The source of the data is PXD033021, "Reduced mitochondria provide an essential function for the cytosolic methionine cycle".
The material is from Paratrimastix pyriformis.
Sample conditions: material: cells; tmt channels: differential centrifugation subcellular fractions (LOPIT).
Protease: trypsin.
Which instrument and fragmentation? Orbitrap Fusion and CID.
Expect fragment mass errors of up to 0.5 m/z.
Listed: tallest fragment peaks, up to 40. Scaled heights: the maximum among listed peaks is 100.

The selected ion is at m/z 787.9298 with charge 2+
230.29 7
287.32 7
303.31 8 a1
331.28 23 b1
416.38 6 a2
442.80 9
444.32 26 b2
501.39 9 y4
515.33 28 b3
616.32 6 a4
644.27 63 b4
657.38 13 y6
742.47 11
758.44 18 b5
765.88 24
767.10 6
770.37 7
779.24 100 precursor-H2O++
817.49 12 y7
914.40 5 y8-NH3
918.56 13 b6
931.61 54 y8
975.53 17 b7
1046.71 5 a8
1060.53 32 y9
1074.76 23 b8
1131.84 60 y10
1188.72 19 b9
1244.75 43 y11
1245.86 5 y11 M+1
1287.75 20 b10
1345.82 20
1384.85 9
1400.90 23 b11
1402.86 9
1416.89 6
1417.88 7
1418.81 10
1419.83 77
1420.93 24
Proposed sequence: [TMT6plex]-TLAENC[Carbamidomethyl]GVNVIR (confidence 99%)
Chemical formula: C63[13C]4H116N19[15N]O21S; Mass error: +0.1 ppm; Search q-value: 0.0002; From protein: T-complex protein 1 subunit gamma (PAPYR_254, A0ABQ8UV95); Measured neutral mass: 1573.845 Da; Residues the ladder does not order: none